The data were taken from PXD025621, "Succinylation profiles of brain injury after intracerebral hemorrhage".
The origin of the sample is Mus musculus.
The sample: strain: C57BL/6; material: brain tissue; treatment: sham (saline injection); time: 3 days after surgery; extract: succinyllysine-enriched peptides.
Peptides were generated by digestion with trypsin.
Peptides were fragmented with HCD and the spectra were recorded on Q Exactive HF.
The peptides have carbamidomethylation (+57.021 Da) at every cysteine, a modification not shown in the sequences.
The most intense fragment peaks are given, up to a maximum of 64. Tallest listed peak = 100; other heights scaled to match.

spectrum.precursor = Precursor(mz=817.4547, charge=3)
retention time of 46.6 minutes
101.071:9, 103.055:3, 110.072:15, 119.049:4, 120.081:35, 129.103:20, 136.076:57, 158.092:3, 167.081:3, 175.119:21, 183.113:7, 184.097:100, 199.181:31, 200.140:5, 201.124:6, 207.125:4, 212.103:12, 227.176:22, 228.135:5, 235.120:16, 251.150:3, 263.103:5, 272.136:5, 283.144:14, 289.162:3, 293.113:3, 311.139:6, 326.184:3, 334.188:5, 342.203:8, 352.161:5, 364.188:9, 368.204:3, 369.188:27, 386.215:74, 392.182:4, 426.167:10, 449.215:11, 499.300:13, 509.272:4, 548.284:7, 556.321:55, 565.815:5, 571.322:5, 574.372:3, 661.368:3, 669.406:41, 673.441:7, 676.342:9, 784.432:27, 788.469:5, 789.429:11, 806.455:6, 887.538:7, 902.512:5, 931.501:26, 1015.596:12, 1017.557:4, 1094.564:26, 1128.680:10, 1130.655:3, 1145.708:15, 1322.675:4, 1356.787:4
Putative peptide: LILPHVDVQLK[Succinyl]YFDLGLPNR
Match probability: 99%
Competing matches: nothing close
Mods: succinylation on K11 | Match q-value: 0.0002 | Protein: Isocitrate dehydrogenase [NADP], mitochondrial (Idh2, P54071) | Protein positions: 70-89 | Order not shown by the fragments: L3-H5
Annotation:
y1: 175.119
y2: 289.162
y3: 386.215
y4: 499.300
y5: 556.321
y6: 669.406
y7: 784.432
y8: 931.501
y9: 1094.564
y10: 1322.675
b2: 227.176
b5: 574.372
b6: 673.441
b7: 788.469
b8: 887.538
b9: 1015.596
b10: 1128.680
b11: 1356.787
y1-NH3: 158.092
y2-NH3: 272.136
y3-H2O: 368.204
y3-NH3: 369.188
a2: 199.181
int. VQ-CO: 200.140
int. PH-CO: 207.125
int. PN: 212.103
int. VQ: 228.135
int. PH: 235.120
int. FD: 263.103
int. YF-CO: 283.144
int. YF: 311.139
int. PHV: 334.188
int. LK[Succinyl]: 342.203
int. HVD: 352.161
int. K[Succinyl]Y-CO: 364.188
int. K[Succinyl]Y: 392.182
int. YFD: 426.167
int. PHVD: 449.215
int. PHVDV: 548.284
int. PHVDVQ: 676.342
Imm-Q: 101.071
Imm-H: 110.072
Imm-F: 120.081
Imm-Y: 136.076